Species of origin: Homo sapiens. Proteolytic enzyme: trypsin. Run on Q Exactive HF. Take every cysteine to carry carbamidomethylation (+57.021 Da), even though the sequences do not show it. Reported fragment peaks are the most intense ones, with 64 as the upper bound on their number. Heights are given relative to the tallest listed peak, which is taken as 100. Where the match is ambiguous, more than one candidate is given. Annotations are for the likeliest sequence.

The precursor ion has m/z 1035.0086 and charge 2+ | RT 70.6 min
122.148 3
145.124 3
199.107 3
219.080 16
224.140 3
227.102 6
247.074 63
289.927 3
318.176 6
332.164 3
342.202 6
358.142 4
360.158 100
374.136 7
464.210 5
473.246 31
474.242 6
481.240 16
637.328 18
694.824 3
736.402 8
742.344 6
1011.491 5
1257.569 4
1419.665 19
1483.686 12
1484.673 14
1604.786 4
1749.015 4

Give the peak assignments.
y3 318.176
y4 481.240
y6 637.328
y7 736.402
y10 1011.491
y14 1483.686
y14++ 742.344
b2 247.074
b3 360.158
b4 473.246
y4-NH3 464.210
a2 219.080
a3 332.164
PE-CO internal 199.107
PE internal 227.102
PEM[Oxidation] internal 374.136

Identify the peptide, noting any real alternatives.
DMIILPEM[Oxidation]VGSMVGVYNGK
Conf.: 99%

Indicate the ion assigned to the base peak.
m/z 360.158 corresponds to b3, i.e. the first 3 residues (DMI), charge 1+.

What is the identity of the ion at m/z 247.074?
The ion observed at m/z 247.074 is b2. It represents the first 2 residues (DM), charge 1+.

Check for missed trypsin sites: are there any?
There are none.